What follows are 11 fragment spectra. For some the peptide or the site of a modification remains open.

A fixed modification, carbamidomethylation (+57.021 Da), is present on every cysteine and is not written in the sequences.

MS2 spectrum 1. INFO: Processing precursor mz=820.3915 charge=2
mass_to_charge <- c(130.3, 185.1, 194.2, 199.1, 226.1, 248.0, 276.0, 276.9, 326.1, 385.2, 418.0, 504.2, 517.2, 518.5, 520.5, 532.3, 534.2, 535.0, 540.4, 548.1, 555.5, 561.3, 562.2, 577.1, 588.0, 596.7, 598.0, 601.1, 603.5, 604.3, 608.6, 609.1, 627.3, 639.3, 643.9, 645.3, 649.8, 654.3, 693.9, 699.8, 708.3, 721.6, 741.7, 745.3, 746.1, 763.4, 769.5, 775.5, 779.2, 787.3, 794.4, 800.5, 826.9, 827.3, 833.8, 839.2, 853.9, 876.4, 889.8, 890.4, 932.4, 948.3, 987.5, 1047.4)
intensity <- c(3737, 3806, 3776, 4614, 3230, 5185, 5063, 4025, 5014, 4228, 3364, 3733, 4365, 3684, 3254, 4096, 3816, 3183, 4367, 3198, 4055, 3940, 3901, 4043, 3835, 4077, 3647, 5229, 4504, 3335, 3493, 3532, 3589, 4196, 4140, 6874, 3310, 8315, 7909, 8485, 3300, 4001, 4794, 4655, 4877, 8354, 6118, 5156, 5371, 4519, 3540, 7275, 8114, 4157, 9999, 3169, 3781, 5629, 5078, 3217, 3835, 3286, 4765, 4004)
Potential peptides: no peptide assigned

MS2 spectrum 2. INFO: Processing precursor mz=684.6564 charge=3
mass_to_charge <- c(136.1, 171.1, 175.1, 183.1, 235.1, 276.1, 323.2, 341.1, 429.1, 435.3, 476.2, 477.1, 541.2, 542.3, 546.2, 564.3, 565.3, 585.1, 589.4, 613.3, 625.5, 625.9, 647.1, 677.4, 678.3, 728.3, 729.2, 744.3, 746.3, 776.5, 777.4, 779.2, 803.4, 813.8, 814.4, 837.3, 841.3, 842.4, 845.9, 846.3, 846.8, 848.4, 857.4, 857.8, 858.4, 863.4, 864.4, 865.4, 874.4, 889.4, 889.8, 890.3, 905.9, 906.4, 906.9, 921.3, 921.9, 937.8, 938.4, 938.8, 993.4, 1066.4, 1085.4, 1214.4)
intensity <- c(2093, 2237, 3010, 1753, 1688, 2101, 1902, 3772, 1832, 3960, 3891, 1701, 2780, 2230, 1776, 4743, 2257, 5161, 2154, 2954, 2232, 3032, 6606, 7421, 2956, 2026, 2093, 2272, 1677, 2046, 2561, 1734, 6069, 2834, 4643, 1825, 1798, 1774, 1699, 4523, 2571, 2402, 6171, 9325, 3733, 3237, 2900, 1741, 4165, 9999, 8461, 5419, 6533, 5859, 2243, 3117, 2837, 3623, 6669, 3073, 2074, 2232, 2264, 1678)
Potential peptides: no peptide assigned

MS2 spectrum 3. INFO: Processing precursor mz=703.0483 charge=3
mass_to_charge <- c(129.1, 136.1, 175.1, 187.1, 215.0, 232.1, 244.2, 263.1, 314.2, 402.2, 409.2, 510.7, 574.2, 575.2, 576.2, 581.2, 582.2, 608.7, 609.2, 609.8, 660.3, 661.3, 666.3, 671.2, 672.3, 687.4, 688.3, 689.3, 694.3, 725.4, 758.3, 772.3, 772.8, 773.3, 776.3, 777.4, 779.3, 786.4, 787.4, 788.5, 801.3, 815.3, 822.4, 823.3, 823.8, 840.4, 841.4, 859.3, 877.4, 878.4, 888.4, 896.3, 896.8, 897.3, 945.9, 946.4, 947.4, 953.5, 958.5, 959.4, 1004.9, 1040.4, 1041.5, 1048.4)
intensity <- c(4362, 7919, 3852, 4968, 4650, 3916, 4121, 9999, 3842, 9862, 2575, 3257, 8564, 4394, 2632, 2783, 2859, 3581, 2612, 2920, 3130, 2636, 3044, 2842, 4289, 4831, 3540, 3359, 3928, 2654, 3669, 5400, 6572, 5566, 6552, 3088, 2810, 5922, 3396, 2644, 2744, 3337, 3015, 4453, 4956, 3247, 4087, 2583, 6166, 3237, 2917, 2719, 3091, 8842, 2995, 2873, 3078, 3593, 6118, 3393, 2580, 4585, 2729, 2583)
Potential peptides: unidentified

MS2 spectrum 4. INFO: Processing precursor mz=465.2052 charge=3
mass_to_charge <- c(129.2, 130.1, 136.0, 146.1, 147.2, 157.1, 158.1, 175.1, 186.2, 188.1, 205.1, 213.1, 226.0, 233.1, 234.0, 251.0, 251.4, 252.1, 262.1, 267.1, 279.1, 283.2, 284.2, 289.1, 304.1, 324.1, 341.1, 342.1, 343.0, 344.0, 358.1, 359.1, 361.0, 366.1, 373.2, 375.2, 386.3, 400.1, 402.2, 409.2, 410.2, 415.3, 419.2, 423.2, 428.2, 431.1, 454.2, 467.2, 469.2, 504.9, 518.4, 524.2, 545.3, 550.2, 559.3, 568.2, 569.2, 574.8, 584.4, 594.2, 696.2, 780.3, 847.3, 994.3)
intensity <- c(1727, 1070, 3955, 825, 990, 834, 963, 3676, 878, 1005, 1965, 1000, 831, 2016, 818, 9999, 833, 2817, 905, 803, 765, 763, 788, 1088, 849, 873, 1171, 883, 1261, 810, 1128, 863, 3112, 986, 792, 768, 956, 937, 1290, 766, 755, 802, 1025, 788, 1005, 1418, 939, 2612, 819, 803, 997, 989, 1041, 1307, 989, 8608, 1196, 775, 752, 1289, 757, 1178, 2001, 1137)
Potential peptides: none found

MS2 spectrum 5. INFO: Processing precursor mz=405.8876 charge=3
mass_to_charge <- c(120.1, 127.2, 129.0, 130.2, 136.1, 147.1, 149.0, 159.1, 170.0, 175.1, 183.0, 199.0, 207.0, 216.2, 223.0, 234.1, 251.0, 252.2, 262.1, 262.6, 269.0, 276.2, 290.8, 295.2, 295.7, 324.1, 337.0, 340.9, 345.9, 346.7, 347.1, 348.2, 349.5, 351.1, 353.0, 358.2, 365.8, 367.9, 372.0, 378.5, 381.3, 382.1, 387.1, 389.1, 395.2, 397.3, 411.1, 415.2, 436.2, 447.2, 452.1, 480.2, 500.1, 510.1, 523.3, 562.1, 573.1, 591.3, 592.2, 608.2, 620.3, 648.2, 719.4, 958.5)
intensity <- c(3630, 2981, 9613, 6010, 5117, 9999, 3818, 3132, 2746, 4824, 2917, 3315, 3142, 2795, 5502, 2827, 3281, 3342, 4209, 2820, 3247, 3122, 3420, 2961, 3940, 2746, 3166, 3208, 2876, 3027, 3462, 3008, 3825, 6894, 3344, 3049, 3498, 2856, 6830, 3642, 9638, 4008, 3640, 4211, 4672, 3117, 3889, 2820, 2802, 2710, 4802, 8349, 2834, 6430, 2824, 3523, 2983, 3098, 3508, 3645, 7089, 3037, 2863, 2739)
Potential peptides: {"GSLHNVQVSFK": "90%"}
Mods: none | Precursor mass error: +0.2 ppm | Share of listed intensity explained: 19% | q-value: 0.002 | Taxon: Trichodesmium erythraeum | Order taken from the database: G1-S2, N5-Q7, S9-F10
Annotated peaks: 147.1 y1, 381.3 y3, 480.2 y4, 395.2 b4, 411.1 y7++, 608.2 b6 or y5, 120.1 immonium F, 358.2 y9+++, 958.5 y8

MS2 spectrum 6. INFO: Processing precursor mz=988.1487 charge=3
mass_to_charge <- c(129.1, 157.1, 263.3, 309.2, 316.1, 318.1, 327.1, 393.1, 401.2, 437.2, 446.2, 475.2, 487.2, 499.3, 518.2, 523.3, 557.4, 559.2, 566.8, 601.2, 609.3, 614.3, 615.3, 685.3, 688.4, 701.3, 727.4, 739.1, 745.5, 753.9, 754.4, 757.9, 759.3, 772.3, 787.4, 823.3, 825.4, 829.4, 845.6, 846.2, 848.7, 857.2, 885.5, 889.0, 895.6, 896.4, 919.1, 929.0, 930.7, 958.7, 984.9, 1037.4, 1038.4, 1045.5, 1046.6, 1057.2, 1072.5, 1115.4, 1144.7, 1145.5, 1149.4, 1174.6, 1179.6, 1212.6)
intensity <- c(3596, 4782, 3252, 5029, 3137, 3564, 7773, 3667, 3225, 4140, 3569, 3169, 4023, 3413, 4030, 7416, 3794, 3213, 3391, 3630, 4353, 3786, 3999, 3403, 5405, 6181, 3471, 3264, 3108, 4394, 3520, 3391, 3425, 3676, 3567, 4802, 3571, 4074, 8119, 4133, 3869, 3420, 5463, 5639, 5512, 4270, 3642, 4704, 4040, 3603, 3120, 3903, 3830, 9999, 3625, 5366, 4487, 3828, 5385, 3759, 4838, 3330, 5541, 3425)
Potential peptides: no confident match

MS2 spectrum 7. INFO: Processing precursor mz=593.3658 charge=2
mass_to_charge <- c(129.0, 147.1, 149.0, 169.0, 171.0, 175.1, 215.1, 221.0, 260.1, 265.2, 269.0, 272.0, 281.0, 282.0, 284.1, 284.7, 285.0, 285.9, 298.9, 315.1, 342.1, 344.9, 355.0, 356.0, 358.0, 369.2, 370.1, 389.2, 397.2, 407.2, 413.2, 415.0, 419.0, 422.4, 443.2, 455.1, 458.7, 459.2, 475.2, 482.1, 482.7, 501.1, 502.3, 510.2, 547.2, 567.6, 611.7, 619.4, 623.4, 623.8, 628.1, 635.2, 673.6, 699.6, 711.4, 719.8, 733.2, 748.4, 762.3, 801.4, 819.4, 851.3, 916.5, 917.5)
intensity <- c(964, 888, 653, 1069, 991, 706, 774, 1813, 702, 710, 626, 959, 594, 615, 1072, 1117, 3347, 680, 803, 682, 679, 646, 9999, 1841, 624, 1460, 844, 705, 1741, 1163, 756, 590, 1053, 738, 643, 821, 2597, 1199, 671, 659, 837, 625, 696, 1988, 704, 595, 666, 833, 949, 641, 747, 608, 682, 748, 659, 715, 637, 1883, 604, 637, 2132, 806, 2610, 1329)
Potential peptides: no peptide assigned

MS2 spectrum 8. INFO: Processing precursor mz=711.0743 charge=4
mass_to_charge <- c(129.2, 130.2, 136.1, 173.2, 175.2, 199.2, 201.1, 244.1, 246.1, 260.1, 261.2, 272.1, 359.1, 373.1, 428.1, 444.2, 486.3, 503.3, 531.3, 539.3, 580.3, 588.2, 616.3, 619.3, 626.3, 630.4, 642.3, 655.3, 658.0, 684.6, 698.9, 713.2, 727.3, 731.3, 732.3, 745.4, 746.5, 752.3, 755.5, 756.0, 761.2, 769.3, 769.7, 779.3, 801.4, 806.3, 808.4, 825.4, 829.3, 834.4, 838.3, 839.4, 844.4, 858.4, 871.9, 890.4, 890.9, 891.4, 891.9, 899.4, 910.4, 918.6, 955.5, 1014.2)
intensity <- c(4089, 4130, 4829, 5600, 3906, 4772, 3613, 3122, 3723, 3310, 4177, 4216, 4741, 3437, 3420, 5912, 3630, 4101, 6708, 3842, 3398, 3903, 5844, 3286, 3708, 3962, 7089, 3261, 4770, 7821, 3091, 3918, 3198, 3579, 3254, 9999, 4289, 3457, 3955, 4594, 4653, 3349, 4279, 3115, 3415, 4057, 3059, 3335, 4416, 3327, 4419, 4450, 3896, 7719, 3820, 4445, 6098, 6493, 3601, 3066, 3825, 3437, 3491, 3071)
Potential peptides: not identified

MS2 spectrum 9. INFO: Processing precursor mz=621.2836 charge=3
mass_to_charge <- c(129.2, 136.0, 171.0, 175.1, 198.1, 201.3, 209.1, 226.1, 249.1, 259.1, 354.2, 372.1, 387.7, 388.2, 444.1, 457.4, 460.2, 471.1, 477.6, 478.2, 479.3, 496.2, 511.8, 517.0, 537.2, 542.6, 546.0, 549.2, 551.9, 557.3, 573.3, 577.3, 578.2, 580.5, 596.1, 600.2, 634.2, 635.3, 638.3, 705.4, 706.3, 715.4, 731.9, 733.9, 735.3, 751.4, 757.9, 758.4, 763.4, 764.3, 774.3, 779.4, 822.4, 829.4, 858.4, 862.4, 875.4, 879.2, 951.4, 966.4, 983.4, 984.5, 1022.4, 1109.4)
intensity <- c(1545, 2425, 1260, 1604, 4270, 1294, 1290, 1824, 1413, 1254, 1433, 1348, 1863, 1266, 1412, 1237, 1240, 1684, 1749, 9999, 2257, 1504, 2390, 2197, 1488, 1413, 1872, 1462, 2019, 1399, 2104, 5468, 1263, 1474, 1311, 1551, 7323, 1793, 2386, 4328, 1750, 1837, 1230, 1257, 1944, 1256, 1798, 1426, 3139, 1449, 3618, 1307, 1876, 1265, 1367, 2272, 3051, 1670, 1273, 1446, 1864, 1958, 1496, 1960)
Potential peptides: {"KQPENYTEEYYNQR": "40%", "anything else": "60%"}
Annotated peaks: 136.0 immonium Y, 175.1 y1, 129.2 b2++, 496.2 b8++, 354.2 b3, 209.1 y3++

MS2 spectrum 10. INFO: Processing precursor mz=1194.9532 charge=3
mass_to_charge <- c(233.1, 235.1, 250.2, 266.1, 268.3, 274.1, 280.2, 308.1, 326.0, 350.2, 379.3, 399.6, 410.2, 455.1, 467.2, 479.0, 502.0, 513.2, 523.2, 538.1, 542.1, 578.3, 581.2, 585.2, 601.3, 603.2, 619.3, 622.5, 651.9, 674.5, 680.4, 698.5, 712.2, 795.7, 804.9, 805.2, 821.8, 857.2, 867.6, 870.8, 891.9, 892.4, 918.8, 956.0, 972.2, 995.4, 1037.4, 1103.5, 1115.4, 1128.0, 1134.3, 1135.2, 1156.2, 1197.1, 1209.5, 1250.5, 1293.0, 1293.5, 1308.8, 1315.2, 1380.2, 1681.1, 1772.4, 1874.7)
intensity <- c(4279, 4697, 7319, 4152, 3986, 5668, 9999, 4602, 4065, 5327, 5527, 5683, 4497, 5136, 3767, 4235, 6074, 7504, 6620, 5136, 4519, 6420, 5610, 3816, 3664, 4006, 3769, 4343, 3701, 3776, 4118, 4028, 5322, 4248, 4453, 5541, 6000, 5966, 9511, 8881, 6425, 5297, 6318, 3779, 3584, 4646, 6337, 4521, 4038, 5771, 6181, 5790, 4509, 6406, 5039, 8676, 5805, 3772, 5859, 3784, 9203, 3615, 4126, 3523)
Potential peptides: unassigned

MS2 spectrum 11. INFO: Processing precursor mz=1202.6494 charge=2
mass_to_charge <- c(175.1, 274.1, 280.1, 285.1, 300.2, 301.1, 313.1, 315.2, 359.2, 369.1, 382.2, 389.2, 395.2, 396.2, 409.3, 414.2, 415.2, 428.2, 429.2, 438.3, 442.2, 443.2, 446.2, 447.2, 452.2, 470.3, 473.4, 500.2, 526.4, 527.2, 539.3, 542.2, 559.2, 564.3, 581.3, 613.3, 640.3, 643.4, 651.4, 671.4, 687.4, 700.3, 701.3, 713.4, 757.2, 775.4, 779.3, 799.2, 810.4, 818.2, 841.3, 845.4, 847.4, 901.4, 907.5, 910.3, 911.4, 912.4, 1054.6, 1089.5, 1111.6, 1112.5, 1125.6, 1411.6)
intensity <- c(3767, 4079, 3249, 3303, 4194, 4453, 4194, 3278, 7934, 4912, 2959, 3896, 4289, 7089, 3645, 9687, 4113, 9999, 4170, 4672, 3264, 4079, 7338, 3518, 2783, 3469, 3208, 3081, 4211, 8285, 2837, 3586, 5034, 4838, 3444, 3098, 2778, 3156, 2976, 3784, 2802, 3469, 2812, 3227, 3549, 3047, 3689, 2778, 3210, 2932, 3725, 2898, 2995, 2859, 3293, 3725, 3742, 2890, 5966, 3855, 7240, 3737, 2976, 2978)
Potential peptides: {"QNLGLPGLSINWGPWANVGIAAR": "90%"}
Mods: none | Precursor mass error: +1.3 ppm | Share of listed intensity explained: 16% | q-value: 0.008 | Taxon: Trichodesmium erythraeum | Order taken from the database: Q1-L5, P6-I10, N11-W12, P14-A16, N17-A22
Annotated peaks: 1111.6 y11, 396.2 b4-NH3, 1054.6 y10, 395.2 b4-H2O, 526.4 b5, 175.1 y1, 1112.5 y11 M+1, 700.3 y7, 1411.6 y13

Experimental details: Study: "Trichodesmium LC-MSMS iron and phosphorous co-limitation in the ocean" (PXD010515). Sample source (organism): Trichodesmium erythraeum IMS101. The digest was prepared with trypsin. Tandem mass spectra were obtained on Orbitrap Fusion. MS2 resolution: low (0.5 m/z tolerance).